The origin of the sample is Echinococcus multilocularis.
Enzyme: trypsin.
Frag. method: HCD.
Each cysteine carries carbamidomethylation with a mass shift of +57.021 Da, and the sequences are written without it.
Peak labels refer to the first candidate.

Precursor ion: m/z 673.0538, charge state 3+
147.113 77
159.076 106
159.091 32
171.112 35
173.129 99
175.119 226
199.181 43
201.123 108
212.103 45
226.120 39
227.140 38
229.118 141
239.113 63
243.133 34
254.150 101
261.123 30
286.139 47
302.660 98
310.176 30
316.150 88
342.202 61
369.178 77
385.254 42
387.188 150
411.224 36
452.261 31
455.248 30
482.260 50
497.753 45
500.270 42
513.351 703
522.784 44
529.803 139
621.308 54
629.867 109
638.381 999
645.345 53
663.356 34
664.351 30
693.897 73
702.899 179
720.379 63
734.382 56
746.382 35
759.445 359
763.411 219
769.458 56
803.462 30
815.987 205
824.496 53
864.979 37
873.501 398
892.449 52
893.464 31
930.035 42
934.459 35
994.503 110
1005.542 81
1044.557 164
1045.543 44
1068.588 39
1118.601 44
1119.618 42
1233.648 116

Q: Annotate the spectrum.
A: y1 at 175.119, y3 at 385.254, y4 at 513.351, y7 at 824.496, y11 2+ at 638.381, y12 2+ at 702.899, y13 2+ at 759.445, y14 2+ at 815.987, y15 2+ at 873.501, y16 2+ at 930.035, b2 at 159.076, b4 at 387.188, b5 at 500.270, y11-NH3 2+ at 629.867, y12-H2O 2+ at 693.897, y15-NH3 2+ at 864.979, b3-H2O at 254.150, b4-H2O at 369.178, b5-H2O at 482.260, int(SI-CO) at 173.129, int(SI) at 201.123, int(ID) at 229.118, int(IE) at 243.133, int(SID) at 316.150, int(IDL) at 342.202, int(PPTR) at 452.261

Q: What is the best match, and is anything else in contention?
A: ASIDLIEPPTRPVDKPLR
Estimated confidence: 99%
Other candidates: none found